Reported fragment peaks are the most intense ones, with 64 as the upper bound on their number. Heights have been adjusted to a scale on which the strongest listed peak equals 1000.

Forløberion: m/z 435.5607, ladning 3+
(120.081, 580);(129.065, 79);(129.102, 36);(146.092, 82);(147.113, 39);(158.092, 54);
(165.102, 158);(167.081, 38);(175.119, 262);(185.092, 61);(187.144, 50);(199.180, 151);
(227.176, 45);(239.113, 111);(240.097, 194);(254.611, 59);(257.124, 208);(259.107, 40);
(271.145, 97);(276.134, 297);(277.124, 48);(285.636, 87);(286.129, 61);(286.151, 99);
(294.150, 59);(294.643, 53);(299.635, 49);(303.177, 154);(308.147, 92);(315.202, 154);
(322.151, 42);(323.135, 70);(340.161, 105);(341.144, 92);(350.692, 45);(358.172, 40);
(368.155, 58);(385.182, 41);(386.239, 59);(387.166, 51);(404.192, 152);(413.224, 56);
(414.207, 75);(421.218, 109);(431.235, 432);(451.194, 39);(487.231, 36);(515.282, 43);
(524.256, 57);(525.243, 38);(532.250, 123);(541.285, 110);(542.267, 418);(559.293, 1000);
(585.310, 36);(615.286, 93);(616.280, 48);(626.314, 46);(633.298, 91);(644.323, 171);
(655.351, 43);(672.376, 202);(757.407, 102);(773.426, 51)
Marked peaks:
175.12: y(1) +R
303.18: y(2) +Q
431.24: y(3) +Q
559.29: y(4) +Q
672.38: y(5) +L
773.43: y(6) +T
276.13: b(2) +FQ
404.19: b(3) +Q
532.25: b(4) +Q
633.30: b(5) +T
158.09: y(1)-NH3
286.15: y(2)-NH3
413.22: y(3)-H2O
414.21: y(3)-NH3
541.29: y(4)-H2O
542.27: y(4)-NH3
655.35: y(5)-NH3
259.11: b(2)-NH3
387.17: b(3)-NH3
615.29: b(5)-H2O
257.12: int QQ
340.16: int QQT-H2O
358.17: int QQT
385.18: int QQQ
120.08: immonium F
First choice: FQQQTLQQQR
P(correct): 99%
Modifications: none | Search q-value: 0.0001 | Residues the ladder does not order: F1-Q2

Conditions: Organism of origin: Marchantia polymorpha. Enzyme: trypsin. MS2 spectra: HCD, acquired on Orbitrap Exploris 480.